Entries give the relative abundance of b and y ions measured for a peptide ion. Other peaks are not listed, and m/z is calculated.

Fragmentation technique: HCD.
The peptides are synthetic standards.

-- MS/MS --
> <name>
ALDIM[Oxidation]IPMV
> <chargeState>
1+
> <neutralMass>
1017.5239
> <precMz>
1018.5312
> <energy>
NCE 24
300.155 <2> <b3>
346.180 <10> <y3>
413.239 <5> <b4>
459.264 <9> <y4>
560.275 <47> <b5>
606.299 <4> <y5>
673.359 <100> <b6>
770.412 <4> <b7>
901.452 <5> <b8>

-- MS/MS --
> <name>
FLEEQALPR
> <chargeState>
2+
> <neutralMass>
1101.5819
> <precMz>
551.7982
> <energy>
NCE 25
175.119 <3> <y1>
261.160 <46> <b2>
272.172 <44> <y2>
292.679 <1> <y5²⁺>
385.256 <15> <y3>
390.202 <12> <b3>
421.722 <5> <y7²⁺>
456.293 <19> <y4>
478.264 <8> <y8²⁺>
519.245 <6> <b4>
584.352 <20> <y5>
647.304 <4> <b5>
713.394 <34> <y6>
718.341 <8> <b6>
831.425 <7> <b7>
842.437 <100> <y7>
955.521 <8> <y8>

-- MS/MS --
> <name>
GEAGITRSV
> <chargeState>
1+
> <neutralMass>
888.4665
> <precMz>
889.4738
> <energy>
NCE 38
187.071 <51> <b2>
205.118 <13> <y2>
258.108 <40> <b3>
315.130 <100> <b4>
361.219 <15> <y3>
428.214 <22> <b5>
462.267 <15> <y4>
529.262 <9> <b6>
575.351 <5> <y5>
632.373 <7> <y6>
685.363 <36> <b7>
703.410 <95> <y7>
772.395 <15> <b8>

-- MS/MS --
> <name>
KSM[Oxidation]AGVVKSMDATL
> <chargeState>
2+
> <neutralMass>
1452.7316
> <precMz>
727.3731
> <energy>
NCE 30
132.102 <17> <y1>
216.134 <20> <b2>
233.150 <54> <y2>
363.170 <10> <b3>
434.207 <24> <b4>
452.750 <8> <b9²⁺>
491.228 <13> <b5>
518.270 <20> <b10²⁺>
575.783 <63> <b11²⁺>
590.297 <63> <b6>
611.302 <42> <b12²⁺>
661.826 <70> <b13²⁺>
663.326 <7> <y13²⁺>
689.365 <100> <b7>
765.381 <35> <y7>
817.460 <34> <b8>
864.450 <21> <y8>
1020.539 <17> <y10>
1035.533 <13> <b10>
1091.577 <13> <y11>
1150.559 <14> <b11>
1221.597 <13> <b12>
1238.612 <10> <y12>
1325.644 <21> <y13>

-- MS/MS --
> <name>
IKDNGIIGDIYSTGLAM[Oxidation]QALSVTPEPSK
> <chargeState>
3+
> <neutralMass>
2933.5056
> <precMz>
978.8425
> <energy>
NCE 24
147.113 <3> <y1>
234.145 <2> <y2>
331.198 <60> <y3>
357.213 <2> <b3>
460.240 <2> <y4>
528.278 <8> <b5>
557.293 <100> <y5>
578.814 <2> <y11²⁺>
641.362 <17> <b6>
645.340 <2> <b12²⁺>
652.332 <19> <y12²⁺>
658.341 <98> <y6>
687.850 <8> <y13²⁺>
724.375 <14> <b14²⁺>
744.392 <3> <y14²⁺>
754.446 <22> <b7>
757.409 <29> <y7>
772.903 <5> <y15²⁺>
780.917 <6> <b15²⁺>
811.467 <3> <b8>
816.436 <11> <b16²⁺>
823.427 <10> <y16²⁺>
844.441 <86> <y8>
866.943 <6> <y17²⁺>
889.953 <11> <b17²⁺>
926.494 <13> <b9>
948.475 <10> <y18²⁺>
953.983 <19> <b18²⁺>
957.525 <90> <y9>
989.501 <51> <b19²⁺>
1028.562 <48> <y10>
1046.043 <22> <b20²⁺>
1089.559 <13> <b21²⁺>
1091.041 <5> <y21²⁺>
1139.093 <8> <b22²⁺>
1147.583 <5> <y22²⁺>
1156.621 <27> <y11>
1189.617 <16> <b23²⁺>
1202.642 <36> <b11>
1289.674 <10> <b12>
1302.665 <10> <b25²⁺>
1303.656 <33> <y12>
1347.171 <3> <y26²⁺>
1374.693 <25> <y13>
1390.721 <8> <b13>
1447.743 <8> <b14>
1487.777 <3> <y14>
1544.799 <6> <y15>
1560.827 <13> <b15>
1631.864 <10> <b16>
1732.879 <2> <y17>
1778.899 <2> <b17>

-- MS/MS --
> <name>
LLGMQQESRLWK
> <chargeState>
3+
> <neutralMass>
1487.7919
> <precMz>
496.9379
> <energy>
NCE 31
147.113 <8> <y1>
227.175 <11> <b2>
284.197 <3> <b3>
333.192 <7> <y2>
446.276 <1> <y3>
473.759 <2> <y7²⁺>
537.788 <10> <y8²⁺>
602.377 <1> <y4>
603.308 <9> <y9²⁺>
631.819 <100> <y10²⁺>
688.361 <32> <y11²⁺>
818.452 <9> <y6>
946.510 <13> <y7>
1043.530 <2> <b9>
1074.569 <5> <y8>

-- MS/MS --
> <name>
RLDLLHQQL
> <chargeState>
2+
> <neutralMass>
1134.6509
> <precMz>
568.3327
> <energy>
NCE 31
132.102 <5> <y1>
260.160 <10> <y2>
374.727 <45> <b6²⁺>
385.219 <24> <b3>
388.219 <5> <y3>
438.756 <90> <b7²⁺>
498.303 <17> <b4>
502.785 <60> <b8²⁺>
525.278 <16> <y4>
611.388 <69> <b5>
638.362 <3> <y5>
748.446 <100> <b6>
876.505 <31> <b7>

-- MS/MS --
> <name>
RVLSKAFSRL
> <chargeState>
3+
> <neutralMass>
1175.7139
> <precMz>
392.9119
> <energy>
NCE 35
132.102 <4> <y1>
256.177 <35> <b2>
261.655 <2> <y4²⁺>
288.203 <4> <y2>
328.216 <23> <b6²⁺>
361.221 <2> <y6²⁺>
369.261 <43> <b3>
375.235 <54> <y3>
456.293 <56> <b4>
522.303 <98> <y4>
584.388 <28> <b5>
593.341 <100> <y5>
655.425 <2> <b6>
721.436 <4> <y6>
808.468 <3> <y7>

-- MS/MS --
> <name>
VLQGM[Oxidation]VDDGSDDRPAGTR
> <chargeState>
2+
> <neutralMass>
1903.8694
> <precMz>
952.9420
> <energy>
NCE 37
175.119 <24> <y1>
213.160 <14> <b2>
333.188 <7> <y3>
341.218 <9> <b3>
398.240 <6> <b4>
404.225 <3> <y4>
501.278 <75> <y5>
516.247 <100> <y10²⁺>
573.760 <55> <y11²⁺>
657.379 <39> <y6>
680.808 <4> <y13²⁺>
751.333 <6> <b14²⁺>
772.406 <24> <y7>
815.362 <3> <b16²⁺>
874.398 <4> <b8>
1031.486 <15> <y10>
1146.513 <7> <y11>

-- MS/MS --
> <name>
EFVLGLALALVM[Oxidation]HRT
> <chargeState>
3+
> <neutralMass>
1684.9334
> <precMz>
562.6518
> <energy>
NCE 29
120.066 <2> <y1>
276.167 <4> <y2>
277.118 <26> <b2>
376.187 <10> <b3>
386.710 <3> <y6²⁺>
413.226 <8> <y3>
422.229 <8> <y7²⁺>
478.771 <12> <y8²⁺>
514.289 <27> <y9²⁺>
560.261 <10> <y4>
570.832 <17> <y10²⁺>
599.342 <100> <y11²⁺>
655.884 <67> <y12²⁺>
659.329 <16> <y5>
705.419 <24> <y13²⁺>
772.413 <16> <y6>
843.451 <22> <y7>
956.535 <8> <y8>
1027.572 <6> <y9>

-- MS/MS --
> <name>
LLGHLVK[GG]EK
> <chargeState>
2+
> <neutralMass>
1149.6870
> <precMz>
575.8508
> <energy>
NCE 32
147.113 <15> <y1>
227.175 <20> <b2>
276.155 <11> <y2>
284.197 <4> <b3>
421.256 <30> <b4>
434.256 <83> <y6²⁺>
438.277 <2> <b7²⁺>
462.767 <100> <y7²⁺>
502.798 <1> <b8²⁺>
518.293 <58> <y3>
519.309 <69> <y8²⁺>
534.340 <21> <b5>
617.362 <75> <y4>
633.408 <16> <b6>
730.446 <95> <y5>
867.505 <18> <y6>
875.546 <6> <b7>
924.526 <96> <y7>
1004.589 <10> <b8>
1037.610 <10> <y8>